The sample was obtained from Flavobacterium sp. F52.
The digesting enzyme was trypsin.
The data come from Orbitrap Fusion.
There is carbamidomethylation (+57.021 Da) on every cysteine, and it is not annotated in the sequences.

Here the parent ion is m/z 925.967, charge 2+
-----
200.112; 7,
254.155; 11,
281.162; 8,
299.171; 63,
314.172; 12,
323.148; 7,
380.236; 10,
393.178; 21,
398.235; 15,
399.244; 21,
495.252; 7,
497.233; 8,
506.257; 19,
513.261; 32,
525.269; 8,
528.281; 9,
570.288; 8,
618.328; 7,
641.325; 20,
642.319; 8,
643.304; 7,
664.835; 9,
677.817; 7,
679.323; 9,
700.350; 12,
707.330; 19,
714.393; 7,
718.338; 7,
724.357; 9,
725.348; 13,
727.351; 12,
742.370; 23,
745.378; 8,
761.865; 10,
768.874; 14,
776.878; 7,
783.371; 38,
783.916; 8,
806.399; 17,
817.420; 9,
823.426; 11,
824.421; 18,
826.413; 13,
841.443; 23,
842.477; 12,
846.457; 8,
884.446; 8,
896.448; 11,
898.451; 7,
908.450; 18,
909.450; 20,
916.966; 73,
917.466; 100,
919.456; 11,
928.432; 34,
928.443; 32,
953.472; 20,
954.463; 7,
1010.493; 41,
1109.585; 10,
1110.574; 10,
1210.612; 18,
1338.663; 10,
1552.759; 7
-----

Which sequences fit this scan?
QAVVDQTVGGINYLMDK
How sure: secure
Other candidates: none in contention

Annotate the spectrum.
393.18 = y3, 506.26 = y4, 783.37 = y6, 896.45 = y7, 953.47 = y8, 1010.49 = y9, 1109.59 = y10, 1210.61 = y11, 1338.66 = y12, 727.35 = y13 2+, 1552.76 = y14, 776.88 = y14 2+, 826.41 = y15 2+, 299.17 = b3, 398.24 = b4, 513.26 = b5, 641.33 = b6, 742.37 = b7, 841.44 = b8, 898.45 = b9, 497.23 = y9-NH3 2+, 718.34 = y13-H2O 2+, 817.42 = y15-H2O 2+, 281.16 = b3-H2O, 380.24 = b4-H2O, 495.25 = b5-H2O, 724.36 = b7-H2O, 725.35 = b7-NH3, 823.43 = b8-H2O, 824.42 = b8-NH3, 916.97 = precursor-H2O 2+, 917.47 = precursor-NH3 2+, 314.17 = int. VVD

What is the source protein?
Dihydrolipoyl dehydrogenase (SAMN02927916_1780, A0ABY0LPA3, Flavobacterium anhuiense), residues 89 to 105; the same sequence is also encoded elsewhere (other genes: 2).

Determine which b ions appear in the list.
b3, b4, b5, b6, b7, b8 and b9.

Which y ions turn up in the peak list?
y3, y4, y6, y7, y8, y9, y10, y11, y12, y13, y14 and y15.

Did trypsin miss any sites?
There are none.